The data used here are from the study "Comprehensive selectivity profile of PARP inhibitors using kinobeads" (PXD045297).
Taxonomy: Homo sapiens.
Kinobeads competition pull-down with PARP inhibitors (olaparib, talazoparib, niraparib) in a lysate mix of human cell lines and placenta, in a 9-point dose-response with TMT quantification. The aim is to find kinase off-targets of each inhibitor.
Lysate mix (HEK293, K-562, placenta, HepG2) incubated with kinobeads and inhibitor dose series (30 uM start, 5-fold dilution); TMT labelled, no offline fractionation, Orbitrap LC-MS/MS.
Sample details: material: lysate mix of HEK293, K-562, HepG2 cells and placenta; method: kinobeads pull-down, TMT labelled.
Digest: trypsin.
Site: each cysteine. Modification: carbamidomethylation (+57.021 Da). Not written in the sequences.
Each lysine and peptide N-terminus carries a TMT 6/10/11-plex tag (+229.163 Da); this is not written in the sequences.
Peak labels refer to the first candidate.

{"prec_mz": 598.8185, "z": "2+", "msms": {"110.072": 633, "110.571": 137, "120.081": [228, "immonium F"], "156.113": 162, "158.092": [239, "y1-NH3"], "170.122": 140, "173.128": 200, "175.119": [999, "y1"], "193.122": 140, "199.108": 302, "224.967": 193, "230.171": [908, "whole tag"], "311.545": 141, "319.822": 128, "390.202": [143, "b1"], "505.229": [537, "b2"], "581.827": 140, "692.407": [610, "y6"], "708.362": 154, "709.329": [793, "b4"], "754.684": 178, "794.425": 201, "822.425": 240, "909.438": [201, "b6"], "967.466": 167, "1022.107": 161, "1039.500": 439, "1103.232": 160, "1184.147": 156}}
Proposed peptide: CDFGLSLR (98%)
Formula: C49[13C]4H86N13[15N]O15S
Calculated mass: 1195.6222 Da
Cleavages seen: 5 of 7
Protein match: TGF-beta receptor type-2 (TGFBR2, P37173)
Position in protein: 396-403
Protein's organism: Homo sapiens
Neutral mass: 1195.622 Da
Specificity: one end was not made by the enzyme